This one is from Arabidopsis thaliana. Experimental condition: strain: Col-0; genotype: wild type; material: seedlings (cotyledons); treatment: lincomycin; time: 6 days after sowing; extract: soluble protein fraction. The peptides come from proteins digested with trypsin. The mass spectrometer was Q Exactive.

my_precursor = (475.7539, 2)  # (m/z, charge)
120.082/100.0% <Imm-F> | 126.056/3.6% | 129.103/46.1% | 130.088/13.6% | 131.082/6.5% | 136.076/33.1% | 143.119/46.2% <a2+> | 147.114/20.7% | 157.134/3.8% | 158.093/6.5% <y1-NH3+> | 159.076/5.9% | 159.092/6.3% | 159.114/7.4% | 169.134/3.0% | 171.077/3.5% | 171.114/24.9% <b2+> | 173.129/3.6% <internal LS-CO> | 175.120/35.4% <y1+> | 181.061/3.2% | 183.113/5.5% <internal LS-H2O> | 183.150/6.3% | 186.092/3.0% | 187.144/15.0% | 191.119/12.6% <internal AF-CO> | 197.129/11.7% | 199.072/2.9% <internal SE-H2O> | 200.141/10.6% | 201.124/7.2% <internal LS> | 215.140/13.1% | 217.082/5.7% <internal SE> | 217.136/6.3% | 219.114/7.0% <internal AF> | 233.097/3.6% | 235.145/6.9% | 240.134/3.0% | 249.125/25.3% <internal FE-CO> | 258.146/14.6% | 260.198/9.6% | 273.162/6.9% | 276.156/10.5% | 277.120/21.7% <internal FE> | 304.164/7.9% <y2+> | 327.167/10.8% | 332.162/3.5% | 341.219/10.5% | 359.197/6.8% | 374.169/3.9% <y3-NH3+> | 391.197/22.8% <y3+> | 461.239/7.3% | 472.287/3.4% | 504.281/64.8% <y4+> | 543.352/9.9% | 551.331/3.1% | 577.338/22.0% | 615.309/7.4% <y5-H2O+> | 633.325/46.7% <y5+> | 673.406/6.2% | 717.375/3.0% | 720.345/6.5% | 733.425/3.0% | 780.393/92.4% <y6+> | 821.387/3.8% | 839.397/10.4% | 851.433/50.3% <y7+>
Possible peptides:
#1 VAFELSER | confident
Mods: none; Chemical formula: C42H67N11O14; Matched intensity: 61%; Bonds covered: 7 of 7; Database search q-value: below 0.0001